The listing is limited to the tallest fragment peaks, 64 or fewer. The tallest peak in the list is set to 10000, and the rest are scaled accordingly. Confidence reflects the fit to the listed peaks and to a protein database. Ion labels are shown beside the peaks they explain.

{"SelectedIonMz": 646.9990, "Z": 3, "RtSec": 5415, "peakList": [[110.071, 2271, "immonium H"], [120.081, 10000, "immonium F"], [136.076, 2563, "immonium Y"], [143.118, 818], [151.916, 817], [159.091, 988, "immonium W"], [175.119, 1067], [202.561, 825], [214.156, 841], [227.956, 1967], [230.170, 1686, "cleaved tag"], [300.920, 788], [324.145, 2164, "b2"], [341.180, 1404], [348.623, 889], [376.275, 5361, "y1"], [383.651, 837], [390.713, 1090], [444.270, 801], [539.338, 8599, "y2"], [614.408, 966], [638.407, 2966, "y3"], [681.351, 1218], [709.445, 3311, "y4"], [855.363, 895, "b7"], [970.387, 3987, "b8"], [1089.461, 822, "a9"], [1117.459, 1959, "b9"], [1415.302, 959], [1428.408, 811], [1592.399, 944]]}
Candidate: HWTDSLDDFLAVYK[TMT6plex]
Confidence in the match: 0.99
Could also be: none
Precursor mass error: +1.3 ppm; Explained intensity: 74%; Bonds covered: 8 of 13; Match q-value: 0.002; Stretches of unproven order: H1-W2, T3-D7

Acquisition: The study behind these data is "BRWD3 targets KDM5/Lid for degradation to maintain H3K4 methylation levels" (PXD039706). The analysed material came from Drosophila melanogaster. The sample: material: embryos; time: 18-24 h after egg laying; extract: anti-HA immunoprecipitation; mixed conditions: BRWD3-HA IP and Oregon-R control IP, 3 replicates each. Enzymatic digestion was performed using trypsin. Recorded with HCD fragmentation (instrument: Orbitrap Fusion).